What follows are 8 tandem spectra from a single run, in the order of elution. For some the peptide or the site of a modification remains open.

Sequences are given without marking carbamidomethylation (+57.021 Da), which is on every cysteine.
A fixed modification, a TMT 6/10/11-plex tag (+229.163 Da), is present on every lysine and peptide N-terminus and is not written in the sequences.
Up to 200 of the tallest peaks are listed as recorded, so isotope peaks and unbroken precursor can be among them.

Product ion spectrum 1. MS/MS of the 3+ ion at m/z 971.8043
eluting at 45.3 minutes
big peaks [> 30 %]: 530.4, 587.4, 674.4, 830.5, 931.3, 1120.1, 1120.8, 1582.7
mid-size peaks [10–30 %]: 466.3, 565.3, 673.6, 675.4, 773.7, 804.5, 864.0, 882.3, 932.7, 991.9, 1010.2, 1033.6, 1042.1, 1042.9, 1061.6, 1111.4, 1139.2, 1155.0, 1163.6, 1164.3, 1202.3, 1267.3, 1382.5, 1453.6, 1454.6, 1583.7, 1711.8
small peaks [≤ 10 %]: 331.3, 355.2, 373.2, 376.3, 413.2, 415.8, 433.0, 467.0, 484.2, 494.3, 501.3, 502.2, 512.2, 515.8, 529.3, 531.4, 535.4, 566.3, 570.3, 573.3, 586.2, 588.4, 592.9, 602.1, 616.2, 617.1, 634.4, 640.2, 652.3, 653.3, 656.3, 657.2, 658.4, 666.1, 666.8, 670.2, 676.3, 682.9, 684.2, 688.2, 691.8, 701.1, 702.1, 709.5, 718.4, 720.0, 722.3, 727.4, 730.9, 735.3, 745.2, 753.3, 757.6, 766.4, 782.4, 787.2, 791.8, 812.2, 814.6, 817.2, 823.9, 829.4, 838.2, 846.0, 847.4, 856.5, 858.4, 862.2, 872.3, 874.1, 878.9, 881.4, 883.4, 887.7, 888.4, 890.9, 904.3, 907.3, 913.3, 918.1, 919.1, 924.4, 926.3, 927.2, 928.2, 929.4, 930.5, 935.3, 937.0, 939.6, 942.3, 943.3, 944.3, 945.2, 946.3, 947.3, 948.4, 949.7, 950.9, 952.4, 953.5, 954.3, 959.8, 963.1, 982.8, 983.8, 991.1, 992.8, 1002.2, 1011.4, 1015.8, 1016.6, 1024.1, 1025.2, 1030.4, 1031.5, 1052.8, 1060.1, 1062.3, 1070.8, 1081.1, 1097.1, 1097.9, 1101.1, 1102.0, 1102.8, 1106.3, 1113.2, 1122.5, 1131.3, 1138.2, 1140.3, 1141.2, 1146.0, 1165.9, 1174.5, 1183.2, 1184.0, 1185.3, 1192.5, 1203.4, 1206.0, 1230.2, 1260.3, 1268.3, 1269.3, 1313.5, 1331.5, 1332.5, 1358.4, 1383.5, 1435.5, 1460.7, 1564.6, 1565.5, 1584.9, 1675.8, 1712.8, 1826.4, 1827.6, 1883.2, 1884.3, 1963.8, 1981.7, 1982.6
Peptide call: TYASTEQEQDAEEN[+0.9840]GVTGVSGPGK, 95%
Mods: deamidation on N14
Error: -0.6 ppm
Explained intensity: 53%
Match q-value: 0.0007
Measured neutral mass: 2912.391 Da
Fragment annotation: {"376.3": "y1", "466.3": "a2 or y8++", "494.3": "b2", "530.4": "y3", "531.4": "y3 iso1", "565.3": "b3", "566.3": "b3 iso1", "587.4": "y4", "588.4": "y4 iso1", "602.1": "y11++", "652.3": "b4", "653.3": "b4 iso1", "674.4": "y5", "675.4": "y5 iso1", "727.4": "b11++", "730.9": "y13++", "753.3": "b5", "766.4": "y14++", "823.9": "y15++", "830.5": "y7", "856.5": "b13++", "882.3": "b6", "883.4": "b6 iso1", "931.3": "y8", "991.9": "b16++", "1010.2": "b7", "1011.4": "b7 iso1", "1033.6": "b17-H2O++", "1111.4": "b19-H2O++ or a8", "1120.1": "b19++", "1155.0": "b20-H2O++", "1164.3": "b20++", "1192.5": "b21++", "1202.3": "y11 or y22-NH3++", "1382.5": "b10", "1383.5": "b10 iso1", "1453.6": "b11", "1454.6": "b11 iso1", "1460.7": "y13", "1582.7": "b12", "1583.7": "b12 iso1", "1711.8": "b13", "1712.8": "b13 iso1"}

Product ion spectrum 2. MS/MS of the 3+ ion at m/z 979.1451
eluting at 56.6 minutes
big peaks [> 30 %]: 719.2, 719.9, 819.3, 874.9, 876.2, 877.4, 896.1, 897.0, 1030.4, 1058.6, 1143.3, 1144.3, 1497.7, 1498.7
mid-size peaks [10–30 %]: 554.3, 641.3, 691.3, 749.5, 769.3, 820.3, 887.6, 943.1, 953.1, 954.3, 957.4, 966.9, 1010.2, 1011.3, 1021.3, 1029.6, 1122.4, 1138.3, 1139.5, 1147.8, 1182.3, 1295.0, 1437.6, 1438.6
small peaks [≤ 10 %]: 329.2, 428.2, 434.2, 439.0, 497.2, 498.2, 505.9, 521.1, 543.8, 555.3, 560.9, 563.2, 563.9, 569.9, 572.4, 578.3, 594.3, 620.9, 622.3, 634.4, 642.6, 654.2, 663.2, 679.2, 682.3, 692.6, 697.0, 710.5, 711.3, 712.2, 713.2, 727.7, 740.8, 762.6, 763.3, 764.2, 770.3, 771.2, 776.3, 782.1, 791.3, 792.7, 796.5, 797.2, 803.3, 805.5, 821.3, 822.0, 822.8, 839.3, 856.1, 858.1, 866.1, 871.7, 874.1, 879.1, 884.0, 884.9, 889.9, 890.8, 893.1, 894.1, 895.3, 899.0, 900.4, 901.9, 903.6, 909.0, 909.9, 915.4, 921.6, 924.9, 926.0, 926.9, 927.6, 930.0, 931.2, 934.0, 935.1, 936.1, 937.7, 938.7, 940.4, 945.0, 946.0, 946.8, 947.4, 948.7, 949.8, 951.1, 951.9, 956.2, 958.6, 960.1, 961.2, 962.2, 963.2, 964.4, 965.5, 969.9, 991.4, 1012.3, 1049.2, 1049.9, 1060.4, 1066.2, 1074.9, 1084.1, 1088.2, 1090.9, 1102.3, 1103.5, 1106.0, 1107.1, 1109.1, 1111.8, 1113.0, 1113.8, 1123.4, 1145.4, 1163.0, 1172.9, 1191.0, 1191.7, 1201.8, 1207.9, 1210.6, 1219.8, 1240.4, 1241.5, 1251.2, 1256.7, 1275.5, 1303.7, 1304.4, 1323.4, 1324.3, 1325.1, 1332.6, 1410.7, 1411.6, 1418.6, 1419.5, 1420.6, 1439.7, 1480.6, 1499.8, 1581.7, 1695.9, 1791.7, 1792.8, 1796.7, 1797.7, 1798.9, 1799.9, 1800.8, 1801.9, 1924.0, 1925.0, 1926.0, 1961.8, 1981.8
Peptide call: not identified
Measured neutral mass: 2934.413 Da

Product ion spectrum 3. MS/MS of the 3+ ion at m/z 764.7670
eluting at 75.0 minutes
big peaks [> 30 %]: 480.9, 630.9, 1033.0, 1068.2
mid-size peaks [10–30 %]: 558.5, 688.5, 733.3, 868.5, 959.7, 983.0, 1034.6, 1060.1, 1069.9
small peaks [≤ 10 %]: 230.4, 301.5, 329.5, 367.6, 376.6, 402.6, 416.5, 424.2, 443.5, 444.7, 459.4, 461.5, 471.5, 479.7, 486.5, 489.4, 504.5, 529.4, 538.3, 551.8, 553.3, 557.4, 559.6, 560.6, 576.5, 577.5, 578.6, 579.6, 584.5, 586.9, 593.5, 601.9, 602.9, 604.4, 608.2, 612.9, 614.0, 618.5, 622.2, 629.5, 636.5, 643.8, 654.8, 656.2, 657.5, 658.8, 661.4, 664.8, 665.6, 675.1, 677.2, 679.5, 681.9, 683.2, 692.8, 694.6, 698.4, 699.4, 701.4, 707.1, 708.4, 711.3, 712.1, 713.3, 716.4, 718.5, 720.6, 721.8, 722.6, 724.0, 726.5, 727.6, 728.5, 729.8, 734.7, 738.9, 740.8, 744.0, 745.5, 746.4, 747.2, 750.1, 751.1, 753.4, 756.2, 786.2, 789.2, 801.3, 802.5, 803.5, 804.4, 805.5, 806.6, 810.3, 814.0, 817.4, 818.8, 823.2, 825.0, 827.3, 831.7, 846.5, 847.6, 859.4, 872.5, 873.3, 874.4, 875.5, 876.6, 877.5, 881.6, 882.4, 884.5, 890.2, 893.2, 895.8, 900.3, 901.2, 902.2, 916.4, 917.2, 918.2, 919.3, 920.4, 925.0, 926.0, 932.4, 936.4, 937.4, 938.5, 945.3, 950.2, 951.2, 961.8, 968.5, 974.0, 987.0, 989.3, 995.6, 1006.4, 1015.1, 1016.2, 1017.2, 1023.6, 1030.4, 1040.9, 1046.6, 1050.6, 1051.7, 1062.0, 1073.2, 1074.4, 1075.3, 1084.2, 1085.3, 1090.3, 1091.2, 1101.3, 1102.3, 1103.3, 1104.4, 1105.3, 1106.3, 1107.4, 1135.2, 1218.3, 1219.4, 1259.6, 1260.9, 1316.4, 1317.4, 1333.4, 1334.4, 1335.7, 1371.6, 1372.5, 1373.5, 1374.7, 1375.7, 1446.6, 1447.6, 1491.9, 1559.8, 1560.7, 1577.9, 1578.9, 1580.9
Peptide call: VNDVCTN[+0.9840]GQDLIKK, 90%; or VNDVCTNGQ[+0.9840]DLIKK, 10%
Mods: deamidation on N7
Error: +1.2 ppm
Explained intensity: 21%
Measured neutral mass: 2291.279 Da
Fragment annotation (first sequence): {"558.5": "b3", "559.6": "b3 iso1", "657.5": "b4", "733.3": "y2", "738.9": "y9++", "817.4": "b5", "818.8": "y10++", "846.5": "y3", "847.6": "y3 iso1", "868.5": "y11++", "918.2": "b6", "919.3": "b6 iso1", "959.7": "y4", "983.0": "y13++", "1333.4": "b10", "1334.4": "b10 iso1"}

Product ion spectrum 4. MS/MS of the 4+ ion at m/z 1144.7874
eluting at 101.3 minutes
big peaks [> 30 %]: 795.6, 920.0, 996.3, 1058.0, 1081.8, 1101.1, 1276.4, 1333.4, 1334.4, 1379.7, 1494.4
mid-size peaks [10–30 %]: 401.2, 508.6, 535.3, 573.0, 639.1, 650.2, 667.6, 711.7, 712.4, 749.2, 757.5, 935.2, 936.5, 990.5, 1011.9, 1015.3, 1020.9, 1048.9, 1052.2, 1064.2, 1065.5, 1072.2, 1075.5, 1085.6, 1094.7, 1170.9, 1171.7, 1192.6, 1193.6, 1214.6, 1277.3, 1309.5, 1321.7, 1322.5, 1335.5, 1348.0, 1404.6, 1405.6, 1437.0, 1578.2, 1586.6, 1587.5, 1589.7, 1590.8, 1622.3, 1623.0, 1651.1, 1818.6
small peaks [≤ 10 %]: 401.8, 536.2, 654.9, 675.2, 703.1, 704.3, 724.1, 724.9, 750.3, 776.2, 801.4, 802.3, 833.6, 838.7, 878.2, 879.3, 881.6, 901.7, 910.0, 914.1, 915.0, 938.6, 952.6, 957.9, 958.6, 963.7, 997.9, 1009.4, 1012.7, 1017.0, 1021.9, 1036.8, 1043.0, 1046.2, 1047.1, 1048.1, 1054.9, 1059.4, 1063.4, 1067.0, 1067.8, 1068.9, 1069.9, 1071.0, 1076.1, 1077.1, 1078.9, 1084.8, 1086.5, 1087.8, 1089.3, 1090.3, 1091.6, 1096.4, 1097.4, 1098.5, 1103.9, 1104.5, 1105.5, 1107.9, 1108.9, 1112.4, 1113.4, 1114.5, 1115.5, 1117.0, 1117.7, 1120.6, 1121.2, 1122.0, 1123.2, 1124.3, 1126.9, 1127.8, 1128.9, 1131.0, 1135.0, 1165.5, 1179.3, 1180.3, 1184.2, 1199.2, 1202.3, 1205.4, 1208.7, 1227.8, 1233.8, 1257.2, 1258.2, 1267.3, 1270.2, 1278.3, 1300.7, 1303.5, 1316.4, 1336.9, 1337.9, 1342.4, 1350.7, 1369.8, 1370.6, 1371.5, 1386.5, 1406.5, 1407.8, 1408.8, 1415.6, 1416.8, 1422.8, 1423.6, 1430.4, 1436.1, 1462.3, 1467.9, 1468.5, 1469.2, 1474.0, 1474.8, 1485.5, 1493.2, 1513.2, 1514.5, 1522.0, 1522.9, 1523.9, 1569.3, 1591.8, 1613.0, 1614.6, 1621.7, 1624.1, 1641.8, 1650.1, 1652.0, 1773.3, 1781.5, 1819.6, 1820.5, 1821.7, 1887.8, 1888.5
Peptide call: KVDVDEYDENKFVDEEDGGDGQAGPDEGEVDSCLR at M+1, 85%
Mods: only the fixed ones
Explained intensity: 48%
Measured neutral mass: 4575.120 Da (M+1 peak)
Fragment annotation: {"401.2": "b3++", "535.3": "y4", "536.2": "y4 iso1", "650.2": "y5", "711.7": "b8++", "749.2": "y6", "750.3": "y6 iso1", "795.6": "y15++ or b14+++", "801.4": "b3", "802.3": "b3 iso1", "878.2": "y7", "879.3": "y7 iso1", "881.6": "y17++", "920.0": "b17+++", "935.2": "y8", "996.3": "b20+++", "1011.9": "b11++", "1015.3": "b5 or b21+++", "1058.0": "b22+++", "1064.2": "y9", "1081.8": "b23+++", "1085.6": "b12++", "1179.3": "y10", "1180.3": "y10 iso1", "1192.6": "b14++", "1257.2": "b15++", "1276.4": "y11", "1277.3": "y11 iso1", "1309.5": "b30+++", "1321.7": "b16++", "1333.4": "y12", "1334.4": "y12 iso1", "1379.7": "b17++", "1404.6": "y13 or b8-H2O", "1407.8": "b18++", "1586.6": "b22++", "1589.7": "y15", "1590.8": "y15 iso1", "1818.6": "y18", "1819.6": "y18 iso1"}

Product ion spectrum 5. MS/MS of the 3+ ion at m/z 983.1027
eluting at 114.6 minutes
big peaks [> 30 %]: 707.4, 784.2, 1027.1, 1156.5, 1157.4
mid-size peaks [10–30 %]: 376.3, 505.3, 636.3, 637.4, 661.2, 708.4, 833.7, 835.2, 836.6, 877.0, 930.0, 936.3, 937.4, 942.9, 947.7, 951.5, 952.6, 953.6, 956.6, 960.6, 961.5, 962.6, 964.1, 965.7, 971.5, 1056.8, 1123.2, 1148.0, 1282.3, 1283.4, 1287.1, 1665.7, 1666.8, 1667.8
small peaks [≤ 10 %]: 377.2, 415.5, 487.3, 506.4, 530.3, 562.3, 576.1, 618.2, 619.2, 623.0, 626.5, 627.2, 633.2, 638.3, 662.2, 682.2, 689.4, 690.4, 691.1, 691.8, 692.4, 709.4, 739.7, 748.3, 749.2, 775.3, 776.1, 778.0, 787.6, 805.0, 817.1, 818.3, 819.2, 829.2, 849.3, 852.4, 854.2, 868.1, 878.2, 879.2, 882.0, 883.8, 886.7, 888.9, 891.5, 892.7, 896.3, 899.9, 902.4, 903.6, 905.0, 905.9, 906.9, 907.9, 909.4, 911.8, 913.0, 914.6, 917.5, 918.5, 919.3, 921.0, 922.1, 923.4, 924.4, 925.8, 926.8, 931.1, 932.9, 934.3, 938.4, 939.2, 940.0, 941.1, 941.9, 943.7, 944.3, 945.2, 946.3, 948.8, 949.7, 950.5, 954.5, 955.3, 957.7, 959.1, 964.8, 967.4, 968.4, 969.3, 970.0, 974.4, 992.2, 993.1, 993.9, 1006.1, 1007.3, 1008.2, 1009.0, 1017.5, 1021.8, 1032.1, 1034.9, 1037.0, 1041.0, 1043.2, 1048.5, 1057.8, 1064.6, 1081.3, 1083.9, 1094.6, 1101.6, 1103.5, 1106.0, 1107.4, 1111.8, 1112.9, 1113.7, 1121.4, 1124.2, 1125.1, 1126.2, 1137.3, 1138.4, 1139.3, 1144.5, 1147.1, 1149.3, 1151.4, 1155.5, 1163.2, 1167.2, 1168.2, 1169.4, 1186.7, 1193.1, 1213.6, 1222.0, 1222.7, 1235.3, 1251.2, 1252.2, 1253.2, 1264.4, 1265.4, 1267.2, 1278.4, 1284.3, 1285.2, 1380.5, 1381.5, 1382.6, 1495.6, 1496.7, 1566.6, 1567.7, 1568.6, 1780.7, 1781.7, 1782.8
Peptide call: N[+0.9840]ADMSEDMQQDAVDCATQAMEK, 35%; or NADMSEDMQQ[+0.9840]DAVDCATQAMEK, 30%; or NADMSEDMQ[+0.9840]QDAVDCATQAMEK, 30%
Measured neutral mass: 2946.286 Da
Fragment annotation (first sequence): {"376.3": "y1", "377.2": "y1 iso1", "487.3": "y2-H2O", "505.3": "y2", "506.4": "y2 iso1", "636.3": "y3", "637.4": "y3 iso1", "689.4": "y4-H2O", "707.4": "y4", "708.4": "y4 iso1", "748.3": "b11++", "784.2": "b12++ or y12++", "833.7": "b13++", "1056.8": "b17++", "1156.5": "b19++", "1380.5": "b10", "1381.5": "b10 iso1", "1495.6": "b11", "1566.6": "b12", "1567.7": "y12", "1568.6": "y12 iso1", "1665.7": "b13", "1780.7": "b14"}

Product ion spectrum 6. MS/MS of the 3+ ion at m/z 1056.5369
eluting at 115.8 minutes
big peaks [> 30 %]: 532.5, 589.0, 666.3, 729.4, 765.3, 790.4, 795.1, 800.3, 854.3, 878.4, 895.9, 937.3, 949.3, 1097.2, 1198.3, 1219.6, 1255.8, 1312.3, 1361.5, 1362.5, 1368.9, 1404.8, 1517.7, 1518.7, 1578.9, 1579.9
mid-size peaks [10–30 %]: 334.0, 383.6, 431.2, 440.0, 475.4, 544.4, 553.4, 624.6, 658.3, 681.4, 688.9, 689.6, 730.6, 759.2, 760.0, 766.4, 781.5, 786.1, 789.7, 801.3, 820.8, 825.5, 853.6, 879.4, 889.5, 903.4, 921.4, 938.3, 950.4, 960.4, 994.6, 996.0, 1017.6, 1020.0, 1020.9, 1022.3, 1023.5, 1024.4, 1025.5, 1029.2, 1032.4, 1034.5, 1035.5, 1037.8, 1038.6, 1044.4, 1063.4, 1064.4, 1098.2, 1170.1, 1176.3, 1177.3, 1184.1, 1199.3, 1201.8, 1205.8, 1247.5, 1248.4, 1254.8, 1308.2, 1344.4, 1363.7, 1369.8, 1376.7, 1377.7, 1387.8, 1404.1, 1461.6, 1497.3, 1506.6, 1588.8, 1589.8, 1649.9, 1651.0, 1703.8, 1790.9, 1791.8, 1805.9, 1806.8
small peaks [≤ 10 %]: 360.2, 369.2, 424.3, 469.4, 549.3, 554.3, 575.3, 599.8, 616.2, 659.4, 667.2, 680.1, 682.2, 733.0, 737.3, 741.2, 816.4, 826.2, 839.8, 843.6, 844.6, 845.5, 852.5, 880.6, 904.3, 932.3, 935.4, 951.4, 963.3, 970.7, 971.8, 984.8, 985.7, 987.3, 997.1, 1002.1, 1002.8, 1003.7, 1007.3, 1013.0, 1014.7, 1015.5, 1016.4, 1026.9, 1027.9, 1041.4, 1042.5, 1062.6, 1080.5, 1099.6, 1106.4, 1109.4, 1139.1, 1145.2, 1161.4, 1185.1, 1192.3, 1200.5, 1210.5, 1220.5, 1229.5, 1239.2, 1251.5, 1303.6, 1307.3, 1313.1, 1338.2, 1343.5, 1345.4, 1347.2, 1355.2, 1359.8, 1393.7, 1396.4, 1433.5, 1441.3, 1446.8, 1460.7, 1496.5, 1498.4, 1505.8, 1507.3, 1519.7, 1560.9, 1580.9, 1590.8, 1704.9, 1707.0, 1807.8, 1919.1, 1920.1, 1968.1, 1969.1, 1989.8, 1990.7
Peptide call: GHELVLANIAESDAGVYTCHAANLAGQR at M+1, 99%
Mods: only the fixed ones
Explained intensity: 58%
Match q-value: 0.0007
Measured neutral mass: 3166.589 Da (M+1 peak)
Fragment annotation: {"360.2": "y3", "424.3": "b2", "431.2": "y4", "475.4": "b7++", "532.5": "b8++", "544.4": "y5", "589.0": "b9++", "658.3": "y6", "659.4": "y6 iso1", "666.3": "b4", "667.2": "b4 iso1", "681.4": "y12++", "688.9": "b11++", "729.4": "y7", "759.2": "y14++", "765.3": "b5", "766.4": "b5 iso1", "790.4": "b13++", "795.1": "y15++", "800.3": "y8", "801.3": "y8 iso1", "825.5": "b14++", "852.5": "y16++", "854.3": "b15++", "878.4": "b6", "879.4": "b6 iso1", "895.9": "y17++", "903.4": "b16++", "937.3": "y9", "938.3": "y9 iso1", "949.3": "b7", "950.4": "b7 iso1", "960.4": "y18++", "996.0": "y19++", "1063.4": "b8", "1064.4": "b8 iso1", "1097.2": "y10", "1098.2": "y10 iso1", "1109.4": "y21++", "1145.2": "y22++", "1184.1": "b20++", "1198.3": "y11", "1199.3": "y11 iso1", "1201.8": "y23++", "1219.6": "b21++", "1247.5": "b10", "1248.4": "b10 iso1", "1251.5": "y24++", "1312.3": "b23++", "1343.5": "y12-H2O", "1361.5": "y12", "1362.5": "y12 iso1", "1368.9": "b24++", "1376.7": "b11", "1377.7": "b11 iso1", "1404.1": "b25++", "1460.7": "y13", "1517.7": "y14", "1518.7": "y14 iso1", "1578.9": "b13", "1579.9": "b13 iso1", "1588.8": "y15", "1589.8": "y15 iso1", "1649.9": "b14", "1651.0": "b14 iso1", "1703.8": "y16", "1704.9": "y16 iso1", "1790.9": "y17", "1791.8": "y17 iso1", "1805.9": "b16", "1806.8": "b16 iso1", "1990.7": "y19"}

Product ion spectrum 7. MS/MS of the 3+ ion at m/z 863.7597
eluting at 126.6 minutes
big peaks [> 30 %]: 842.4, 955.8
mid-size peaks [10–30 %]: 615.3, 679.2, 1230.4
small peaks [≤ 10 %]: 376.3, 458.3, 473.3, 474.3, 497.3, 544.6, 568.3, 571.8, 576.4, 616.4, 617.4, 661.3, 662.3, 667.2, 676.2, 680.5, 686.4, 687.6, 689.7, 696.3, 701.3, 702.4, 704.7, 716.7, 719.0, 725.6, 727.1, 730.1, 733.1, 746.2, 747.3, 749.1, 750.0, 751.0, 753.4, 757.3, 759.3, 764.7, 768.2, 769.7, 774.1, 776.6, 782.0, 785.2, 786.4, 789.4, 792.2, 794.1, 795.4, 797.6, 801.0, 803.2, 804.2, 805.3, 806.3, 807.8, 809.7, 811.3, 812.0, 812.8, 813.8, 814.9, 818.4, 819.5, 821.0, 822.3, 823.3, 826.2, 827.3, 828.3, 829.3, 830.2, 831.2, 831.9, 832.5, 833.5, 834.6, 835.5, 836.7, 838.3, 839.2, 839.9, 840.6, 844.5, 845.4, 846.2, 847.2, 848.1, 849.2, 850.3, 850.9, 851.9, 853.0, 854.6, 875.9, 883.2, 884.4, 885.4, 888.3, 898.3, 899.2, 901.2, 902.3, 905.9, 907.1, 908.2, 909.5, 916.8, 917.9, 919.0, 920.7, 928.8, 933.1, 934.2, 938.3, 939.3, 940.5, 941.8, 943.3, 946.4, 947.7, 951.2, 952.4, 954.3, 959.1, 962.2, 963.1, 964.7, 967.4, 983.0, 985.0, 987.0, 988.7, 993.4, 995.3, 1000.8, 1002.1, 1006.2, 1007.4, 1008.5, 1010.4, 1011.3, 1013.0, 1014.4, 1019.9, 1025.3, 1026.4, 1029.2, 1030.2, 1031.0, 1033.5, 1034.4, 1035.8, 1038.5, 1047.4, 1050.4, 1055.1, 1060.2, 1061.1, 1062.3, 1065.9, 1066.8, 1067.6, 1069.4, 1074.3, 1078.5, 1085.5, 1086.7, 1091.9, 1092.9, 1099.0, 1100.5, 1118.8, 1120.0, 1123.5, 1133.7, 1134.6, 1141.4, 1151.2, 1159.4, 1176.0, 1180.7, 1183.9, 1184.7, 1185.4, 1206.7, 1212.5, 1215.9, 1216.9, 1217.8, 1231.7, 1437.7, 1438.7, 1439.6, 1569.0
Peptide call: LDNNFEVNFDKDPMEM[+15.9949]R at M+1, 50%; or LDNNFEVNFDKDPM[+15.9949]EMR at M+1, 35%; or LDNNFEVNFDKDP[+15.9949]MEMR at M+1, 5%
Measured neutral mass: 2588.257 Da (M+1 peak)
Fragment annotation (first sequence): {"458.3": "b2", "576.4": "y7++", "679.2": "y5", "813.8": "y11++", "898.3": "b11++", "955.8": "b12++", "1065.9": "y15++", "1133.7": "y7-H2O", "1437.7": "b10", "1438.7": "b10 iso1"}

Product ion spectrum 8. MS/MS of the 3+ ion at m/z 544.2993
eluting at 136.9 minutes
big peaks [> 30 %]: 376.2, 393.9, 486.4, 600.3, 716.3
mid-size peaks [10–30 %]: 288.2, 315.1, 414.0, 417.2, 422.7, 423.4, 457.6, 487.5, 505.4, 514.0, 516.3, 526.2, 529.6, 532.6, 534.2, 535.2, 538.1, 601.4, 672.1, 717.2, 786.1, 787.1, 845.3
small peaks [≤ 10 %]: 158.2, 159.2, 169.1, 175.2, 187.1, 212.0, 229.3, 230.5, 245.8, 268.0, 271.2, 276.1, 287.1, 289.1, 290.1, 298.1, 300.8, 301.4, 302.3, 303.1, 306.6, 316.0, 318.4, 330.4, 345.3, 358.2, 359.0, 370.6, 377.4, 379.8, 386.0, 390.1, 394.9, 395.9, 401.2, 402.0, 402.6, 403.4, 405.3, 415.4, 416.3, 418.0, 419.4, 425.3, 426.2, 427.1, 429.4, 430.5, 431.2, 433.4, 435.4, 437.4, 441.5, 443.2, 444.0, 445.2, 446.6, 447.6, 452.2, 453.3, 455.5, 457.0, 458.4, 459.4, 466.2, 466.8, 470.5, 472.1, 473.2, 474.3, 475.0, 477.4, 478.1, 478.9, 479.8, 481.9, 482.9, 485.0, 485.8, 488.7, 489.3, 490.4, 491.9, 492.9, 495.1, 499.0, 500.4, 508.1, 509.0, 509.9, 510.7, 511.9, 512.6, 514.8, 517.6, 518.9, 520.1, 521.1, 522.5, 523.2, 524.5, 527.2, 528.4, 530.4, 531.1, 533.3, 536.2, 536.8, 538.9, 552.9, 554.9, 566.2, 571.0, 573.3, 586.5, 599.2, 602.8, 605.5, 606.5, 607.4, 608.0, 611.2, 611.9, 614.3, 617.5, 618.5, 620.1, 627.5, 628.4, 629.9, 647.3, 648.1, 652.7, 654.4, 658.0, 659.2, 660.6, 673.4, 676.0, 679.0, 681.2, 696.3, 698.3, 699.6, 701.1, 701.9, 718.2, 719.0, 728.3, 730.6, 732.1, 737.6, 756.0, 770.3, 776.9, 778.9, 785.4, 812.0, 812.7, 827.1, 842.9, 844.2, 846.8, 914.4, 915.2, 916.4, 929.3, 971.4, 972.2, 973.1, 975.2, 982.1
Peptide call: QELWQGLEELR at M+1, 99%
Mods: only the fixed ones
Explained intensity: 31%
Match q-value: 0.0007
Measured neutral mass: 1629.876 Da (M+1 peak)
Fragment annotation: {"288.2": "y2", "358.2": "b1", "393.9": "b4++", "417.2": "y3", "422.7": "y7++", "457.6": "b5++", "486.4": "b6++", "538.1": "prec-H2O+++", "600.3": "b3", "601.4": "b3 iso1", "659.2": "y5", "672.1": "b9++", "716.3": "y6", "717.2": "y6 iso1", "728.3": "b10++"}

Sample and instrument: The sample was taken from Homo sapiens. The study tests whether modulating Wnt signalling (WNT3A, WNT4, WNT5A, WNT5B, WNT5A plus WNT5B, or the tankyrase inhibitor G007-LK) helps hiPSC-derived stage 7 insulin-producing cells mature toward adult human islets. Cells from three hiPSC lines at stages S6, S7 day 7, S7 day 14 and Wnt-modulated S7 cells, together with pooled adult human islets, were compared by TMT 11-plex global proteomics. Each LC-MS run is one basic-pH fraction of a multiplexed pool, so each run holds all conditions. Recorded for this sample: run type: fraction series; material: hiPSC-derived pancreatic endocrine cells and adult pancreatic islets (mixed in TMT pool); extract: basic pH reversed-phase peptide fraction. Protease: trypsin. Acquisition: CID on Orbitrap Fusion. Fragment tolerance: 0.5 m/z.